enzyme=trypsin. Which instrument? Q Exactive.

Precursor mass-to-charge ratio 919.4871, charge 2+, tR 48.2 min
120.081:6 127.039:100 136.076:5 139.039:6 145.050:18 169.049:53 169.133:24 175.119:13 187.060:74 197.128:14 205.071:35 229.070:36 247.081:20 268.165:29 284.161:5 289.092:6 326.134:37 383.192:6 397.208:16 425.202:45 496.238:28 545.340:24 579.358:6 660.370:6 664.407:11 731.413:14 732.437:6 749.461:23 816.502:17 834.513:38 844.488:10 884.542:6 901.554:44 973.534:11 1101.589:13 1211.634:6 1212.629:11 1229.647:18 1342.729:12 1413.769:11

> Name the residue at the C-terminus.
That is arginine (R).

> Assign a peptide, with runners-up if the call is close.
(+42.01)-ADPVAIQQEIADIEKR
Confidence in the match: near certain, 99%

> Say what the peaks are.
y1 175.12, y4 545.34, y5 660.37, y7 844.49, y8 973.53, y9 1101.59, y10 1229.65, y11 1342.73, y12 1413.77, b3 326.13, b4 425.20, b5 496.24, y10-H2O 1211.63, y10-NH3 1212.63, a4 397.21, PVA internal 268.17, DPVA internal 383.19